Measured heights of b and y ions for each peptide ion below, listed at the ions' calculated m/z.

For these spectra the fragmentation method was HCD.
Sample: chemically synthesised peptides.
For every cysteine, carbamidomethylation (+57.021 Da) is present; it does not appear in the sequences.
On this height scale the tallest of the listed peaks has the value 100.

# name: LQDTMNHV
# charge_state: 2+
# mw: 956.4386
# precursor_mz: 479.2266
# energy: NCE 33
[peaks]
844.362 ... 18 <y_7>
716.303 ... 79 <y_6>
601.276 ... 33 <y_5>
500.229 ... 18 <y_4>
369.188 ... 34 <y_3>
357.177 ... 7 <b_3>
255.145 ... 100 <y_2>
242.150 ... 38 <b_2>
118.086 ... 14 <y_1>

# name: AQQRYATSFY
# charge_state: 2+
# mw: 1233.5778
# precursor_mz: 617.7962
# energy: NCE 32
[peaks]
1053.511 ... 45 <b_9>
1035.489 ... 32 <y_8>
907.431 ... 35 <y_7>
906.443 ... 100 <b_8>
819.411 ... 38 <b_7>
718.363 ... 32 <b_6>
647.326 ... 12 <b_5>
518.248 ... 5 <y_8^2+>
484.263 ... 17 <b_4>
416.182 ... 3 <y_3>
410.209 ... 3 <b_7^2+>
359.685 ... 8 <b_6^2+>
329.150 ... 53 <y_2>
200.103 ... 16 <b_2>
182.081 ... 67 <y_1>

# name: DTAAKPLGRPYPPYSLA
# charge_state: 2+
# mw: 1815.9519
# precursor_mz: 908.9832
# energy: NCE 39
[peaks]
1458.810 ... 4 <y_13>
1330.715 ... 100 <y_12>
1233.663 ... 4 <y_11>
1170.627 ... 6 <b_11>
1120.579 ... 11 <y_10>
910.510 ... 6 <b_9>
907.456 ... 2 <y_8>
764.401 ... 4 <b_14^2+>
647.340 ... 96 <y_6>
584.304 ... 4 <b_6>
550.287 ... 11 <y_5>
504.285 ... 11 <b_10^2+>
455.759 ... 4 <b_9^2+>
359.156 ... 17 <b_4>
288.119 ... 60 <b_3>
217.082 ... 38 <b_2>
203.139 ... 9 <y_2>

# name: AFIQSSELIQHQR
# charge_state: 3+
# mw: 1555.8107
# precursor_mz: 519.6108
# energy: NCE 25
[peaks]
1097.570 ... 6 <y_9>
1010.538 ... 2 <y_8>
923.506 ... 2 <y_7>
794.463 ... 3 <y_6>
681.379 ... 5 <y_5>
669.860 ... 100 <y_11^2+>
613.318 ... 68 <y_10^2+>
568.295 ... 10 <y_4>
549.289 ... 57 <y_9^2+>
505.773 ... 8 <y_8^2+>
462.257 ... 2 <y_7^2+>
440.236 ... 4 <y_3>
341.193 ... 3 <y_5^2+>
332.197 ... 5 <b_3>
303.178 ... 3 <y_2>
219.113 ... 30 <b_2>
175.119 ... 3 <y_1>

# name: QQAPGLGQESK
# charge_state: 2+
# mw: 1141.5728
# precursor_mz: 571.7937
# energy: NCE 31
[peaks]
886.463 ... 37 <y_9>
815.426 ... 100 <y_8>
718.373 ... 21 <y_7>
661.352 ... 7 <y_6>
548.267 ... 29 <y_5>
491.246 ... 3 <y_4>
443.735 ... 11 <y_9^2+>
408.217 ... 85 <y_8^2+>
363.187 ... 4 <y_3>
328.162 ... 14 <b_3>
257.124 ... 16 <b_2>
234.145 ... 18 <y_2>
147.113 ... 7 <y_1>

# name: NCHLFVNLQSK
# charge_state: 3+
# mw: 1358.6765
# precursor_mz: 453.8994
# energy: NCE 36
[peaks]
885.404 ... 3 <b_7>
771.361 ... 12 <b_6>
688.399 ... 17 <y_6>
672.292 ... 45 <b_5>
589.330 ... 62 <y_5>
525.224 ... 78 <b_4>
475.287 ... 34 <y_4>
412.140 ... 100 <b_3>
362.203 ... 30 <y_3>
275.081 ... 3 <b_2>
234.145 ... 70 <y_2>
147.113 ... 34 <y_1>

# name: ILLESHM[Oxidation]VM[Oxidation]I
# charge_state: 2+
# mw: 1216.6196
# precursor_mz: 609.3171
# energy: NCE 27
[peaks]
1104.543 ... 27 <y_9>
1086.532 ... 16 <b_9>
991.459 ... 100 <y_8>
939.497 ... 28 <b_8>
878.375 ... 28 <y_7>
749.332 ... 18 <y_6>
543.770 ... 39 <b_9^2+>
496.233 ... 20 <y_8^2+>
470.252 ... 21 <b_8^2+>
340.259 ... 10 <b_3>
279.137 ... 22 <y_2>
227.175 ... 65 <b_2>
132.102 ... 10 <y_1>

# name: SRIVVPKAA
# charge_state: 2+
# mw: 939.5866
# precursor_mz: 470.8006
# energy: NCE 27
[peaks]
780.509 ... 20 <b_7>
652.414 ... 2 <b_6>
555.361 ... 100 <b_5>
485.308 ... 2 <y_5>
456.293 ... 9 <b_4>
426.277 ... 56 <b_8^2+>
390.758 ... 7 <b_7^2+>
386.240 ... 18 <y_4>
326.711 ... 6 <b_6^2+>
289.187 ... 2 <y_3>
278.184 ... 1 <b_5^2+>
244.140 ... 2 <b_2>
161.092 ... 13 <y_2>

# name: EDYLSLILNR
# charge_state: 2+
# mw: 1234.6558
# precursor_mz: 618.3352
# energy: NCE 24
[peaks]
1106.620 ... 2 <y_9>
991.594 ... 12 <y_8>
834.424 ... 3 <b_7>
828.530 ... 23 <y_7>
721.340 ... 4 <b_6>
715.446 ... 100 <y_6>
628.414 ... 34 <y_5>
608.256 ... 6 <b_5>
521.224 ... 10 <b_4>
515.330 ... 45 <y_4>
496.300 ... 5 <y_8^2+>
414.769 ... 3 <y_7^2+>
408.140 ... 33 <b_3>
402.246 ... 28 <y_3>
245.077 ... 19 <b_2>

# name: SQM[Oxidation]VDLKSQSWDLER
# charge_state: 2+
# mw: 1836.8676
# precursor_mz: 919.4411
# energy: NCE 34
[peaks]
1622.784 ... 1 <y_13>
1475.749 ... 13 <y_12>
1376.680 ... 40 <y_11>
1261.654 ... 33 <y_10>
1148.569 ... 50 <y_9>
1020.474 ... 100 <y_8>
933.442 ... 17 <y_7>
905.440 ... 2 <b_8>
811.896 ... 4 <y_13^2+>
805.384 ... 23 <y_6>
738.378 ... 2 <y_12^2+>
718.352 ... 10 <y_5>
690.313 ... 3 <b_6>
688.844 ... 4 <y_11^2+>
631.330 ... 5 <y_10^2+>
577.229 ... 9 <b_5>
574.788 ... 5 <y_9^2+>
532.273 ... 13 <y_4>
462.202 ... 6 <b_4>
417.246 ... 53 <y_3>
363.133 ... 38 <b_3>
304.162 ... 7 <y_2>
216.098 ... 76 <b_2>
175.119 ... 33 <y_1>

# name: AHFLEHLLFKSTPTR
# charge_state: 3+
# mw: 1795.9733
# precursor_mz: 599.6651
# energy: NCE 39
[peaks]
1328.732 ... 2 <y_11>
1199.690 ... 5 <y_10>
1062.631 ... 18 <y_9>
961.525 ... 2 <b_8>
949.547 ... 47 <y_8>
848.441 ... 4 <b_7>
836.462 ... 51 <y_7>
794.946 ... 4 <y_13^2+>
735.357 ... 14 <b_6>
721.412 ... 3 <y_12^2+>
689.394 ... 36 <y_6>
600.348 ... 10 <y_10^2+>
598.298 ... 29 <b_5>
561.299 ... 55 <y_5>
531.819 ... 1 <y_9^2+>
475.277 ... 2 <y_8^2+>
474.267 ... 11 <y_4>
469.256 ... 9 <b_4>
424.724 ... 4 <b_7^2+>
418.735 ... 1 <y_7^2+>
373.219 ... 16 <y_3>
368.182 ... 28 <b_6^2+>
356.172 ... 25 <b_3>
276.167 ... 10 <y_2>
209.103 ... 100 <b_2>
175.119 ... 40 <y_1>

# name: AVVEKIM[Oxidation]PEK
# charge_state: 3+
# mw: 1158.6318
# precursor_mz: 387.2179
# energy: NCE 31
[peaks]
989.534 ... 1 <y_8>
890.465 ... 29 <y_7>
761.423 ... 55 <y_6>
633.328 ... 48 <y_5>
544.805 ... 4 <y_9^2+>
520.244 ... 34 <y_4>
495.270 ... 42 <y_8^2+>
445.736 ... 24 <y_7^2+>
399.224 ... 4 <b_4>
381.215 ... 39 <y_6^2+>
373.208 ... 100 <y_3>
276.155 ... 6 <y_2>
270.181 ... 3 <b_3>
171.113 ... 47 <b_2>
147.113 ... 34 <y_1>

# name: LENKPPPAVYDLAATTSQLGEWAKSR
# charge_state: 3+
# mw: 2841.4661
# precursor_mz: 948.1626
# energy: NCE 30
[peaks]
1618.855 ... 1 <y_15>
1505.771 ... 7 <y_14>
1434.734 ... 11 <y_13>
1408.747 ... 1 <b_13>
1363.696 ... 14 <y_12>
1262.649 ... 14 <y_11>
1224.626 ... 8 <b_11>
1179.608 ... 100 <y_22^2+>
1161.601 ... 19 <y_10>
1131.082 ... 33 <y_21^2+>
1109.599 ... 1 <b_10>
1082.555 ... 10 <y_20^2+>
1074.569 ... 7 <y_9>
948.976 ... 11 <y_17^2+>
946.510 ... 21 <y_8>
867.444 ... 6 <y_16^2+>
847.467 ... 1 <b_8>
833.426 ... 33 <y_7>
809.931 ... 1 <y_15^2+>
776.405 ... 4 <y_6>
753.389 ... 6 <y_14^2+>
717.870 ... 6 <y_13^2+>
704.877 ... 3 <b_13^2+>
682.352 ... 6 <y_12^2+>
669.359 ... 4 <b_12^2+>
647.362 ... 10 <y_5>
612.817 ... 14 <b_11^2+>
582.325 ... 8 <b_5>
581.304 ... 6 <y_10^2+>
485.272 ... 11 <b_4>
473.759 ... 4 <y_8^2+>
461.283 ... 7 <y_4>
390.246 ... 4 <y_3>
357.177 ... 17 <b_3>
262.151 ... 6 <y_2>
175.119 ... 7 <y_1>

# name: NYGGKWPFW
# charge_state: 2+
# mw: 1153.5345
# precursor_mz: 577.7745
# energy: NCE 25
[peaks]
1040.499 ... 3 <y_8>
950.452 ... 22 <b_8>
877.436 ... 100 <y_7>
820.414 ... 12 <y_6>
803.383 ... 3 <b_7>
763.393 ... 5 <y_5>
706.331 ... 9 <b_6>
635.298 ... 10 <y_4>
520.753 ... 11 <y_8^2+>
520.251 ... 3 <b_5>
475.730 ... 1 <b_8^2+>
449.218 ... 24 <y_3>
402.195 ... 4 <b_7^2+>
352.166 ... 7 <y_2>
335.135 ... 4 <b_3>
278.114 ... 30 <b_2>
205.097 ... 32 <y_1>